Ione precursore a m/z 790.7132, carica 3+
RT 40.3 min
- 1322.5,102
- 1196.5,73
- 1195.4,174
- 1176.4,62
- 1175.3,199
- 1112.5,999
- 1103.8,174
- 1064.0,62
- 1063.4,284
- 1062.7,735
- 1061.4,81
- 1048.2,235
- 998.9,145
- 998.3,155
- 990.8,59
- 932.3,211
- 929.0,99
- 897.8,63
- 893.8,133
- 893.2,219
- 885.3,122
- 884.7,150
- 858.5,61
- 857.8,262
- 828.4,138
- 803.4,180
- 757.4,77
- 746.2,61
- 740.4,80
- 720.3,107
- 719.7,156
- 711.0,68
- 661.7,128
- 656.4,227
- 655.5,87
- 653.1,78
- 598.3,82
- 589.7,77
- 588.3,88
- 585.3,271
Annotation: 585.3 -> y5, 656.4 -> y6, 803.4 -> y7, 932.3 -> y8, 1061.4 -> y9, 1175.3 -> y10, 588.3 -> y10++, 1322.5 -> y11, 661.7 -> y11++, 929.0 -> y16++, 757.4 -> b6, 828.4 -> b7, 885.3 -> b8, 1048.2 -> b9, 1195.4 -> b10, 598.3 -> b10++, 655.5 -> b11++, 719.7 -> b12++, 857.8 -> b14++, 893.2 -> b15++, 998.3 -> b17++, 1062.7 -> b18++, 1112.5 -> b19++, 990.8 -> y18-H2O++, 1176.4 -> y10 isotope, 1196.5 -> b10 isotope
Best match: [+57.0215]-WKAANEAGYFNEEM[+15.9949]APIEVK - likely

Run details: Species sampled: Mus musculus. The sample: material: heart ventricle lysate. Enzymatic digestion was performed using trypsin. MS/MS on LTQ Orbitrap Discovery, fragmentation by CID. MS2 resolution: low (0.5 m/z tolerance).